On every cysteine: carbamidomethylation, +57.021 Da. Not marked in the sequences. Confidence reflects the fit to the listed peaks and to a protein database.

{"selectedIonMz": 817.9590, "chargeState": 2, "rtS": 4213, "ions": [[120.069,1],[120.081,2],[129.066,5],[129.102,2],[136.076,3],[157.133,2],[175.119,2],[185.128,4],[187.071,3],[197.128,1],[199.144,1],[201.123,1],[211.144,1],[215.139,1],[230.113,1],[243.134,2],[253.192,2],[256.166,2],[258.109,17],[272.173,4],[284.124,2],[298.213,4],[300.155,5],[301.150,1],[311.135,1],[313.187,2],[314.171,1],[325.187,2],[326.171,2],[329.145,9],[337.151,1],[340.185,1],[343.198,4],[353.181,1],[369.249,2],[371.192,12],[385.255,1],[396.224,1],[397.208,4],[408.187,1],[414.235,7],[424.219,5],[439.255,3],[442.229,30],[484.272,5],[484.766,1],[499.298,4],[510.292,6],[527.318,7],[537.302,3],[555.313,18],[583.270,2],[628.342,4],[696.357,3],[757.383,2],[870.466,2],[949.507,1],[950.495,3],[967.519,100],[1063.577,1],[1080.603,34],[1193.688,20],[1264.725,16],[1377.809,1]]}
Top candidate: AGEIAIIPLEENLPR 99%
Elemental formula: C73H123N19O23; Theoretical neutral mass: 1633.9039 Da; Precursor error: -0.3 ppm; Share of listed intensity explained: 86%; Bonds covered: 13 of 14; Residues whose order the peaks leave open: A1-G2
Explained peaks: y8 at 967.519, y9 at 1080.603, b5 at 442.229, y10 at 1193.688, b6 at 555.313, b3 at 258.109, y11 at 1264.725, b4 at 371.192, a5 at 414.235, a6 at 527.318, int. GEI at 300.155, b2 at 129.066, b5-H2O at 424.219, y4 at 499.298, int. IA at 185.128, y2 at 272.173, a4 at 343.198, int. IAI at 298.213, y5 at 628.342, y8-NH3 at 950.495, int. PLEENL at 696.357, int. GE at 187.071, b6-H2O at 537.302, y6 at 757.383, y7 at 870.466, int. EI at 243.134, int. NLP at 325.187, int. IA-CO at 157.133, int. PLEEN at 583.270, y1 at 175.119, int. IP at 211.144, y9-NH3 at 1063.577, int. EI-CO at 215.139, a3 at 230.113, b4-H2O at 353.181, int. EIA at 314.171, y8-H2O at 949.507, y3 at 385.255, y12 at 1377.809, int. PLE at 340.185

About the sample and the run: Protease used: trypsin. Mass spectrometer Orbitrap Exploris 480, fragmentation HCD.